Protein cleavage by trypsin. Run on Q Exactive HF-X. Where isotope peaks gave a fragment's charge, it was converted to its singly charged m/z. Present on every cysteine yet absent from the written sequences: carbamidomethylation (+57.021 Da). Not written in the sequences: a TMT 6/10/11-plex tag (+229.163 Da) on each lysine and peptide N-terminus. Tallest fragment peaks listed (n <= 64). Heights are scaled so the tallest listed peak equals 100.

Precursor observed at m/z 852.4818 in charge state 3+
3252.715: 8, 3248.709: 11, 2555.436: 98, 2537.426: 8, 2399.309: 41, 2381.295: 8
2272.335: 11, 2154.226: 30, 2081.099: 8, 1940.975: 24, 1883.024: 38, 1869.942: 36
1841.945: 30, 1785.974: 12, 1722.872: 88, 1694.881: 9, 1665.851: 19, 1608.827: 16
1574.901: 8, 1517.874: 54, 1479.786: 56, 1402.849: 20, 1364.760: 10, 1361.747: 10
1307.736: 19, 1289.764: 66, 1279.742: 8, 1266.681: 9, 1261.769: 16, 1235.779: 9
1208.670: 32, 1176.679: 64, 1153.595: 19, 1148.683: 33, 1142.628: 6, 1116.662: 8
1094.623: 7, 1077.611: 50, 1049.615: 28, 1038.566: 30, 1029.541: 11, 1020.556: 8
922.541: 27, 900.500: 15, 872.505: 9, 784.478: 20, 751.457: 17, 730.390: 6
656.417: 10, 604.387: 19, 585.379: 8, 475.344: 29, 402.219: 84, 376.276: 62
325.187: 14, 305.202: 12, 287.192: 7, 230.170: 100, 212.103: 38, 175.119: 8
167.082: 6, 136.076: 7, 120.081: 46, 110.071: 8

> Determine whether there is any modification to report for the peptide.
Yes, this peptide has deamidation on N2.

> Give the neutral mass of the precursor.
2554.424 Da; that is (m/z − 1.00728) times 3.

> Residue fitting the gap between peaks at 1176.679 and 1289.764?
The match is leucine or isoleucine (L/I): gap 113.085, residue mass 113.084.

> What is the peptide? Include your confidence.
GN(deam)GKGGFVLLDGETFEVK 98%

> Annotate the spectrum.
mz,ion
376.28,y1+
475.34,y2+
604.39,y3+
751.46,y4+
1038.57,y7+
1153.60,y8+
1266.68,y9+
2154.23,y16+
287.19,b1+
402.22,b2+
1077.61,b7+
1176.68,b8+
1289.76,b9+
1402.85,b10+
1517.87,b11+
1574.90,b12+
2081.10,b16+
1020.56,y7-H2O+
1361.75,y10-H2O+
1049.62,a7+
1148.68,a8+
1261.77,a9+
2555.44,precursor+
120.08,immonium F
230.17,intact tag

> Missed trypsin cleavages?
Missed cleavage count: 1; located after K4.

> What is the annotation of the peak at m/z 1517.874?
At m/z 1517.874: b11+, corresponding to the first 11 residues (GNGKGGFVLLD), charge 1+.

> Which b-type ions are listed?
b1, b2, b7, b8, b9, b10, b11, b12 and b16.

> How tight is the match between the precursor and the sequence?
Calculation gives m/z 852.4823, hence an error of -0.6 ppm.